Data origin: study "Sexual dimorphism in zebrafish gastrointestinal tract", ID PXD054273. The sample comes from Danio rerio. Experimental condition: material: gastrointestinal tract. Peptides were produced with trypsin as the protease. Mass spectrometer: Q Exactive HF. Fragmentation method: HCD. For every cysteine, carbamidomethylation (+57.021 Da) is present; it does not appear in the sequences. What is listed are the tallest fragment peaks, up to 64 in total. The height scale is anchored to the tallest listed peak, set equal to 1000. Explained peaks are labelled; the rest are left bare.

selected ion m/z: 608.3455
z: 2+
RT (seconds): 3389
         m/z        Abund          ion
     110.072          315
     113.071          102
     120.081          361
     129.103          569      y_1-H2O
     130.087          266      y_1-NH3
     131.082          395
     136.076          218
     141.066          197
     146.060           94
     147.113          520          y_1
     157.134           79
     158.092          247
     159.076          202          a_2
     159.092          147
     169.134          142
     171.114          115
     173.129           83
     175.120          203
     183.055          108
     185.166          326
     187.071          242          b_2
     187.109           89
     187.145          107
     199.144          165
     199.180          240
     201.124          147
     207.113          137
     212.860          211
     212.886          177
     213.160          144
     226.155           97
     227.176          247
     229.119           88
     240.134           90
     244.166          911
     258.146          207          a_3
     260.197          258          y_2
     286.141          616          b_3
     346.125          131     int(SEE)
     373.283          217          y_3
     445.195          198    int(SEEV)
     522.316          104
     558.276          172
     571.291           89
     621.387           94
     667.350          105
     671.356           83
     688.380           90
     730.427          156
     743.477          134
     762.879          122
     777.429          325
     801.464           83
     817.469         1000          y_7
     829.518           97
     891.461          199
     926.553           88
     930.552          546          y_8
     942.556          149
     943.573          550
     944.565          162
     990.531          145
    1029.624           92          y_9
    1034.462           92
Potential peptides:
* ADVLSEEVILK	almost certain, 99%
Mods: none | Calculated mass: 1214.6758 Da | Error: +0.5 ppm | Matched intensity: 36% | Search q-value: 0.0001 | From protein: eIF5-mimic protein 2-A (bzw1a, Q6PD83) | Observed mass: 1214.676 Da | Stretches of unproven order: A1-D2, S5-V8